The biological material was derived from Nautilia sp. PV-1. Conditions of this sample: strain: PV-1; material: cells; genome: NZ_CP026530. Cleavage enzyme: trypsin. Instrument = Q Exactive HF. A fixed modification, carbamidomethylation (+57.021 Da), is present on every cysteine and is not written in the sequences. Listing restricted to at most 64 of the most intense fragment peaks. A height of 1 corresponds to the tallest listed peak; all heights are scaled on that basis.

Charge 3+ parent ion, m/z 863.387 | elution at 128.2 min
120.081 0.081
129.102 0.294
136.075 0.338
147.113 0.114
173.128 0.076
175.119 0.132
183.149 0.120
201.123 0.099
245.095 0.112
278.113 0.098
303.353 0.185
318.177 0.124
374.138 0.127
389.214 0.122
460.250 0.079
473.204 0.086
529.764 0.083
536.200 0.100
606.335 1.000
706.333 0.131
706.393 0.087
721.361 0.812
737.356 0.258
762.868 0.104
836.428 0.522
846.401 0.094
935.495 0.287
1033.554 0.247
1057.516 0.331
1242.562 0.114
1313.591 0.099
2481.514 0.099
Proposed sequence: YNEEPM[+15.9949]EVGPLACM[+15.9949]VVNYAAGNK
Conf.: 99%
Chemical formula: C110H170N28O38S3 | Calculated monoisotopic mass: 2587.1393 Da | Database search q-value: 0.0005 | Precursor neutral mass: 2587.139 Da | Order not shown by the fragments: Y1-N2, P5-L11, C13-M14, N17-Y18, G21-N22
Annotation:
147.11 → y1 +K
318.18 → y3 +GN
389.21 → y4 +A
460.25 → y5 +A
737.36 → y7 +NY
836.43 → y8 +V
935.50 → y9 +V
1242.56 → y11 +CM[+15.9949]
1313.59 → y12 +A
278.11 → b2 +YN
536.20 → b4 +EE
129.10 → y1-H2O
374.14 → internal-EPM[+15.9949]
473.20 → internal-PM[+15.9949]EV
136.08 → immonium Y